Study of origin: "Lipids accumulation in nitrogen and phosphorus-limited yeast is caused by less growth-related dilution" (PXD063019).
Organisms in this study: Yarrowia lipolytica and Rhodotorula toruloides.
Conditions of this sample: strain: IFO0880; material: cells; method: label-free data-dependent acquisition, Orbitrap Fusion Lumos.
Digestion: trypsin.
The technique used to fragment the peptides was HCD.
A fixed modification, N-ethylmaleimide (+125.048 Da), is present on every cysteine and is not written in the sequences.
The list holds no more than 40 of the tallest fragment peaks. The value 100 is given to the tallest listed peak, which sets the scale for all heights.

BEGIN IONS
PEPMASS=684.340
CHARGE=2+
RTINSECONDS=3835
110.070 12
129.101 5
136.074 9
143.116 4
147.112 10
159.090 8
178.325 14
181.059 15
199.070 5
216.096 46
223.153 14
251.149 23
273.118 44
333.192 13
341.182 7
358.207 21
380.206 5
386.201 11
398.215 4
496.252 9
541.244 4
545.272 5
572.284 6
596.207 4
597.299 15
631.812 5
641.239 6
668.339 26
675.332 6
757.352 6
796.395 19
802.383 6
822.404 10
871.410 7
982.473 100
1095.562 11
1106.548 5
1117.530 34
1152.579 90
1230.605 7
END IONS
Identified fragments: 129.101 -> y1-H2O+, 136.074 -> Y immonium, 147.112 -> y1+, 159.090 -> W immonium, 199.070 -> b2-NH3+, 216.096 -> b2+, 273.118 -> b3+, 333.192 -> y2+, 358.207 -> a4+, 386.201 -> b4+, 496.252 -> y3+, 572.284 -> b5+, 597.299 -> y4+, 631.812 -> y10-H2O++, 668.339 -> y5+, 675.332 -> precursor-H2O++, 796.395 -> y6+, 982.473 -> y7+, 1095.562 -> y8+, 1152.579 -> y9+
Interpretation: SQGIWQATYWK - very strong
Calculated mass: 1366.6670 Da
Backbone bonds with an ion: 9 of 10